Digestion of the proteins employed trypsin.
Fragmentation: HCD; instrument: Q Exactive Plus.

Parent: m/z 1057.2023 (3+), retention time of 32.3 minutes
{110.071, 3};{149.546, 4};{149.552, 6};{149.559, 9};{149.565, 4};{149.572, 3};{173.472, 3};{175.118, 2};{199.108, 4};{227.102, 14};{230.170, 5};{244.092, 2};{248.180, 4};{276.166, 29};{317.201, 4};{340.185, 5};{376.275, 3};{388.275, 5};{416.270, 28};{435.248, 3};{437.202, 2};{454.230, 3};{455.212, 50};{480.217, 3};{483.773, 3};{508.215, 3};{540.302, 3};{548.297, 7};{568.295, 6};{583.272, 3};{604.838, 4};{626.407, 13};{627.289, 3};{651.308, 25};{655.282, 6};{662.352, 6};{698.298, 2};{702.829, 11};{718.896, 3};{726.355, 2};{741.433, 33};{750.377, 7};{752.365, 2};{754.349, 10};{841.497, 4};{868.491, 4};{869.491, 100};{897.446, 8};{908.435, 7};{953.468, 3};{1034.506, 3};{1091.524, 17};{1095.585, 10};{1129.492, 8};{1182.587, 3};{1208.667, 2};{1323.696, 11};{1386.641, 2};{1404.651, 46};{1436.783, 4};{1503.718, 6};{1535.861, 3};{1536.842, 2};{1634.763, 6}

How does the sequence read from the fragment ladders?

Precursor record: m/z 1057.2023 | charge 3+ | neutral mass 3168.585 Da.

y series, C-terminal end first, starting from the mass of water plus a proton (19.018):
y1 175.118: +156.100 = R
y2 276.166: +101.048 = T
y(n) 651.308: +375.142 = unidentified residues
y(n) 750.377: +99.069 = V
y(n) 897.446: +147.069 = F
y(n) 1034.506: +137.060 = H
y(n) 1091.524: +57.018 = G
y(n) 1404.651: +313.127 = unidentified residues
y(n) 1503.718: +99.067 = V
y(n) 1634.763: +131.045 = M
Step from the final y ion to the whole peptide (MH+): 1534.83 = unidentified residues

b series, read from the N-terminus, starting from a proton (1.007):
b1 317.201: +316.194 = S with the terminal +229.16
b2 416.270: +99.069 = V
b4 626.407: +210.137 = a gap that may be L/I + P (this step gives no order)
b5 741.433: +115.026 = D
b6 869.491: +128.058 = Q
b8 1095.585: +226.094 = a gap that may be E + P (this step gives no order)
b9 1208.667: +113.082 = L/I
b10 1323.696: +115.029 = D
b11 1436.783: +113.087 = L/I
b12 1535.861: +99.078 = V

These steps get as far as (+229.16)-SV[210.137]DQ[226.094]LDLVMV[313.127]GHFV[375.142]TR, leaving the gaps open. L is written for L/I.

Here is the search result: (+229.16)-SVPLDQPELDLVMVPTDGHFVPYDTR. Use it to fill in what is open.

210.137 Da is PL, whose residues add up to 210.137.
226.094 Da is PE, whose residues add up to 226.095.
313.127 Da is PTD, whose residues add up to 313.127.
375.142 Da is PYD, whose residues add up to 375.143.
The whole peptide comes to 3168.600 Da, against 3168.585 measured.

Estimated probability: 0.99
Annotation: 869.49: b6+ | 455.21: int. PELD | 1404.65: y12+ | 741.43: b5+ | 276.17: y2+ | 416.27: b2+ | 651.31: y5+ | 1091.52: y9+ | 227.10: int. PE | 626.41: b4+ | 1323.70: b10+ | 702.83: y12++ | 1095.59: b8+ | 897.45: y7+ | 750.38: y6+ | 655.28: int. PTDGHF | 1503.72: y13+ | 1634.76: y14+ | 568.30: int. PELDL | 230.17: intact tag | 340.19: int. PEL | 388.28: a2+ | 1436.78: b11+ | 841.50: a6+ | 317.20: b1+ | 199.11: int. PT | 1535.86: b12+ | 110.07: Imm-H | 508.22: int. PTDGH | 1034.51: y8+ | 454.23: int. PLDQ | 244.09: int. DQ | 1208.67: b9+ | 1386.64: y12-H2O+ | 175.12: y1+ | 752.37: y13++